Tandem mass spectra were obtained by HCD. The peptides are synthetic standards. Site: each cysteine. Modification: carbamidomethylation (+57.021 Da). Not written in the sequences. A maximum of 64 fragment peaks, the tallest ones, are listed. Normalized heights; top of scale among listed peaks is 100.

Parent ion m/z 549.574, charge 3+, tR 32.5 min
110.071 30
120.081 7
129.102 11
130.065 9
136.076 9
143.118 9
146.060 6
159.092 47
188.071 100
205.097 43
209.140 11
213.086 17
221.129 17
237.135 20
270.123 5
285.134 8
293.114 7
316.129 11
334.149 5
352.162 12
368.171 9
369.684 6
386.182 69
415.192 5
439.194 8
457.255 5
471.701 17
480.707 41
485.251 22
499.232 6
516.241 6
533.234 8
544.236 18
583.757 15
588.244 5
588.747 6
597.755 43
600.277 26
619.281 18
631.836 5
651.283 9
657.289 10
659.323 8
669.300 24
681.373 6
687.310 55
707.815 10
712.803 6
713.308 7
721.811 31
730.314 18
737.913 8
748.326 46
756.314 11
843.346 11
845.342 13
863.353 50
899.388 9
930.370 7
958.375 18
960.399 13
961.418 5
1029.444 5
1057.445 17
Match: TFHVDSPDEREEW
Confidence: confident, 99%
Other candidates: none in contention
Calculated monoisotopic mass: 1645.7009 Da; Explained intensity: 68%; Stretches of unproven order: T1-H3, R10-E11
Peak identities: 110.071 imm(H), 120.081 imm(F), 159.092 imm(W), 205.097 y1, 209.140 int(HV-28), 213.086 int(PD), 221.129 a2, 237.135 int(HV), 285.134 int(FH), 316.129 y2-18, 352.162 int(HVD), 368.171 b3-18, 386.182 b3, 415.192 int(ERE), 439.194 int(HVDS), 457.255 a4, 471.701 y7-18(2+), 480.707 y7(2+), 485.251 b4, 499.232 int(FHVD), 544.236 int(EREE), 600.277 b5, 619.281 y4, 657.289 b11(2+), 669.300 b6-18, 687.310 b6, 712.803 b12-18(2+), 713.308 b12-18(2+) iso1, 721.811 b12(2+), 730.314 y5-18, 748.326 y5, 756.314 int(PDEREE), 845.342 y6-18, 863.353 y6, 899.388 b8, 960.399 y7